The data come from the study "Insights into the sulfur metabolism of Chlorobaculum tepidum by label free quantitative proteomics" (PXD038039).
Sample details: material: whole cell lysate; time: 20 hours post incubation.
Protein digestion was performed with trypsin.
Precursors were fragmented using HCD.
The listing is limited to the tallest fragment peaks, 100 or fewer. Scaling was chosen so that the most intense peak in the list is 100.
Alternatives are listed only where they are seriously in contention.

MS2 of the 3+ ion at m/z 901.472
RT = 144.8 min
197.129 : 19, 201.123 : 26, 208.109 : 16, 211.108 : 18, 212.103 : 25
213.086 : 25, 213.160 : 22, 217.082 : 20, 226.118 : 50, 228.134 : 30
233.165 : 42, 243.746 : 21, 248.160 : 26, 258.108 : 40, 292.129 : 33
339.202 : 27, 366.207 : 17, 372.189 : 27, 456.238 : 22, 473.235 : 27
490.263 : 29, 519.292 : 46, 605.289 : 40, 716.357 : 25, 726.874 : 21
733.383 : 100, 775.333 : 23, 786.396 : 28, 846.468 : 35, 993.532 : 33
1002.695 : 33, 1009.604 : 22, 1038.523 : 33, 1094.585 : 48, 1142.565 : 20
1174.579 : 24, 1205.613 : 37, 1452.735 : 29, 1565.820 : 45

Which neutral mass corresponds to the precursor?
2701.394 Da [(m/z − 1.00728) × 3].

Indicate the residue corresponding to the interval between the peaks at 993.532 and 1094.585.
Peak-to-peak difference 101.053; matches threonine (T), residue mass 101.048.

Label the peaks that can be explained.
248.160	y2
490.263	y4
605.289	y5
733.383	y6
846.468	y7
993.532	y8
1094.585	y9
1452.735	y12
726.874	y12(2+)
1565.820	y13
228.134	b2
519.292	b4
1038.523	b8
473.235	y4-17
716.357	y6-17
1205.613	y10-17
211.108	b2-17
339.202	b3-17
213.160	internal VL
258.108	internal QE
292.129	internal YQ
372.189	internal KDQ

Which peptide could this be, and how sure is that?
LNKYYQEVVLTEQTFIKDQNTK
Match probability: 99%

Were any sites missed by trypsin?
2 in total, after K3 and K17.

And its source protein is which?
Elongation factor Ts (tsf, Q8KBK7), residues 239 to 260.